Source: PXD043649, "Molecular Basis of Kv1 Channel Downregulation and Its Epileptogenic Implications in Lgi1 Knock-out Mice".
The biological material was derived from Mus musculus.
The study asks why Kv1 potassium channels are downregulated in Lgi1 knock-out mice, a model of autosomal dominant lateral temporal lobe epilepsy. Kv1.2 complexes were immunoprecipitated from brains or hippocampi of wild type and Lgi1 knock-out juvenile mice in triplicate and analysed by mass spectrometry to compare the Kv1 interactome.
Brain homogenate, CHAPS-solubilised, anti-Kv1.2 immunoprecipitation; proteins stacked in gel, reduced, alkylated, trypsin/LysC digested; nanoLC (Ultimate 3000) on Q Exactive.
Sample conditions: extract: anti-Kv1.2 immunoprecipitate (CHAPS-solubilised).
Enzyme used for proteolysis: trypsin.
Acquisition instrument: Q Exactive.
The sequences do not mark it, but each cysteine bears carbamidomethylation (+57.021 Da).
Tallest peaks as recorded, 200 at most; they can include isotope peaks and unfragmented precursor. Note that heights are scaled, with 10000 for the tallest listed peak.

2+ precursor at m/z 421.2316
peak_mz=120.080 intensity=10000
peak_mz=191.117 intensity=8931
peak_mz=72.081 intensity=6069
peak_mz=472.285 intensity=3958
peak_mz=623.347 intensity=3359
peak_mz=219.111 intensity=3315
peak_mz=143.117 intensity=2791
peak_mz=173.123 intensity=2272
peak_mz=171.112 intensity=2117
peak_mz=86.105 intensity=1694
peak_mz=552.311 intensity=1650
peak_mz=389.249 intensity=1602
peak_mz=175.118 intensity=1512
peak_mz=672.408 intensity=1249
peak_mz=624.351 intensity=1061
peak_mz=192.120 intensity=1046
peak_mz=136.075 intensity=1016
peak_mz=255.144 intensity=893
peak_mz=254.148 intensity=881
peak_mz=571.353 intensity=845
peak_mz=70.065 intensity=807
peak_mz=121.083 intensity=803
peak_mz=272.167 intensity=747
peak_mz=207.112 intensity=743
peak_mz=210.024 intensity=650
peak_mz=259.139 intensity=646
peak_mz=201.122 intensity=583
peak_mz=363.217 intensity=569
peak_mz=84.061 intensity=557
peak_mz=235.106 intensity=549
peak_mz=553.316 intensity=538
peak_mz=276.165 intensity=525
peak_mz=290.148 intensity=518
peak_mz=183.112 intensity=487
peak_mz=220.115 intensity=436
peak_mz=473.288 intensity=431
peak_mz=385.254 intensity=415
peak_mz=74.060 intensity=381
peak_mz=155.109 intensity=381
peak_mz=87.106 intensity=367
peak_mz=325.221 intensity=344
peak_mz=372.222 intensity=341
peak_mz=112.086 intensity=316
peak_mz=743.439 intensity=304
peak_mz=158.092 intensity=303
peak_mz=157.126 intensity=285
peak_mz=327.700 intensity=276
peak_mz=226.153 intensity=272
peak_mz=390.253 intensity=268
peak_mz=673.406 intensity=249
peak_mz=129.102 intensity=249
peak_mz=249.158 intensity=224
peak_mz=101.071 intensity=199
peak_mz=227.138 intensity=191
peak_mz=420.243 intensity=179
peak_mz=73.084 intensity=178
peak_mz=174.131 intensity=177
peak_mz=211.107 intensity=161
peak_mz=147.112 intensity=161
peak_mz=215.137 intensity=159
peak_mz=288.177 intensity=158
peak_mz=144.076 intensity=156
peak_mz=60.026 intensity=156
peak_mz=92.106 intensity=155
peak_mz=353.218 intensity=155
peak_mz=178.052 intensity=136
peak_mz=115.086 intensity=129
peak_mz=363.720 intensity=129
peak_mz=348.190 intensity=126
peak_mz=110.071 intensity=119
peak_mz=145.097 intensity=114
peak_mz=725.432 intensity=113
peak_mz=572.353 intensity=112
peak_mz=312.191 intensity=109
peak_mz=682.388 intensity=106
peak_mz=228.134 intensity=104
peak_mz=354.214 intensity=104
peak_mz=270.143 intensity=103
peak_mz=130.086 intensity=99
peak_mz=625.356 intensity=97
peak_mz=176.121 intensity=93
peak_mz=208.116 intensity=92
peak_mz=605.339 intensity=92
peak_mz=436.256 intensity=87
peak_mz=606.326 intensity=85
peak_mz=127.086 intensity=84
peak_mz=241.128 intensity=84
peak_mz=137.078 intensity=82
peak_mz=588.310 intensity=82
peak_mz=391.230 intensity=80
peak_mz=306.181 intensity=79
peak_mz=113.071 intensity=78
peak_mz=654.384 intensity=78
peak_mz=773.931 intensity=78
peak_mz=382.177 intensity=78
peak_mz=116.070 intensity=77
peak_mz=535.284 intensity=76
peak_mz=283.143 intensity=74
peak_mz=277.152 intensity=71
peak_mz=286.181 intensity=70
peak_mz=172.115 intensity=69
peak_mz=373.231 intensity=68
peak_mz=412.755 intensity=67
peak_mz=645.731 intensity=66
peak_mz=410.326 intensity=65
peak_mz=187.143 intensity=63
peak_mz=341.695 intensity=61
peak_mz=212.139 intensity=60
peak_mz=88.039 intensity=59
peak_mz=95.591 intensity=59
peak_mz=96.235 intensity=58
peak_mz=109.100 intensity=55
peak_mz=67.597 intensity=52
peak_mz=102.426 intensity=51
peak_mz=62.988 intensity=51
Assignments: 74.060 imm T, 112.086 imm R-NH3, 120.080 imm F, 121.083 imm F isotope, 136.075 imm Y, 137.078 imm Y isotope, 158.092 y1-NH3, 175.118 y1, 176.121 y1 isotope, 187.143 internal-LT-CO, 191.117 a2, 192.120 a2 isotope, 207.112 internal-AY-CO, 208.116 internal-AY-CO isotope, 215.137 internal-LT, 219.111 b2, 220.115 b2 isotope, 235.106 internal-AY, 249.158 internal-YL-CO, 259.139 y2-NH3, 276.165 y2, 277.152 internal-YL, 290.148 b3, 348.190 internal-AYL, 372.222 y3-NH3, 382.177 internal-FAY, 389.249 y3, 390.253 y3 isotope, 535.284 y4-NH3, 552.311 y4, 553.316 y4 isotope, 605.339 y5-H2O, 606.326 y5-NH3, 623.347 y5, 624.351 y5 isotope, 625.356 y5 2nd isotope
Match: AFAYLTR
Confidence in the match: 0.99
Lower-ranked matches: none
Chemical formula: C40H60N10O10; Monoisotopic mass: 840.4494 Da; Precursor error: -0.9 ppm; Matched intensity: 53%; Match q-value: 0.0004; Organism: Mus musculus; Precursor neutral mass: 840.449 Da; Residues the ladder does not order: A1-F2